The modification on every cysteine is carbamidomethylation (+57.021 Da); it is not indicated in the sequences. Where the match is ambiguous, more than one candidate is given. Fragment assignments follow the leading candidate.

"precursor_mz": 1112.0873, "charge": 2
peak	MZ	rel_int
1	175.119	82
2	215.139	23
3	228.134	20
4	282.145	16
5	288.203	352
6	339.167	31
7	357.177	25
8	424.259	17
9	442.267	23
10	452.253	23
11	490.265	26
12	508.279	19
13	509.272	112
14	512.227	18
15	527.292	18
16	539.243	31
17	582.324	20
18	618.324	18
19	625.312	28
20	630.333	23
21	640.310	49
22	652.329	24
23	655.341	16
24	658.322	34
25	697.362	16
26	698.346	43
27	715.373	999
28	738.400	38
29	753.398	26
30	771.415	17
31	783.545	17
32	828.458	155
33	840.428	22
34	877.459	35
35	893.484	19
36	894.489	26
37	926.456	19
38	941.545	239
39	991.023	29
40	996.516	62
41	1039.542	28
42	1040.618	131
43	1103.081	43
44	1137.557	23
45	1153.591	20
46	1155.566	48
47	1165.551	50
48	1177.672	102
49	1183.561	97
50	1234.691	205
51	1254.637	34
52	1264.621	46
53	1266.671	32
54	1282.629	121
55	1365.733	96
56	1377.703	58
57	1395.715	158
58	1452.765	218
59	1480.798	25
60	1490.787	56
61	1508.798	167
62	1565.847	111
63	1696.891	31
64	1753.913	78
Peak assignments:
mz,ion
175.119,y1 +R
288.203,y2 +L
490.265,y4 +SD
618.324,y5 +Q
715.373,y6 +P
828.458,y7 +I
941.545,y8 +L
1040.618,y9 +V
1177.672,y10 +H
1234.691,y11 +G
1365.733,y12 +M
1452.765,y13 +S
1565.847,y14 +L
1696.891,y15 +M
1753.913,y16 +G
877.459,y16^2+
991.023,y19^2+ +GGL
357.177,b4
658.322,b7 +LGM
771.415,b8 +L
1183.561,b12
1282.629,b13 +V
1395.715,b14 +L
1508.798,b15 +I
697.362,y6-18
282.145,b3-18
339.167,b4-18
452.253,b5-18
509.272,b6-18
640.310,b7-18
753.398,b8-18
840.428,b9-18
1165.551,b12-18
1264.621,b13-18
1377.703,b14-18
1490.787,b15-18
215.139,a2
630.333,a7
1155.566,a12
1254.637,a13
1480.798,a15
1103.081,precursor-18^2+
228.134,int LGG
Proposed sequence: ELGGLGMLSMGHVLIPQSDLR
Reliability: 99%
Explained intensity: 89% | Backbone bonds with an ion: 17 of 20 | Protein's organism: Mus musculus | Measured neutral mass: 2222.160 Da

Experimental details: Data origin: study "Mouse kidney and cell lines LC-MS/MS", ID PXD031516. The sample under study is from Mus musculus. Tissue lysed, protein reduced/alkylated, digested (Trypsin/Lys-C on S-traps or LysN in urea), MCX/C18 cleanup; nanoLC C18 on Q Exactive Plus (top10 DDA) or EvoSep One with Orbitrap Fusion (DIA, 16 m/z windows). Sample conditions: genotype: wild type. Protease: trypsin. Precursor fragmentation: HCD.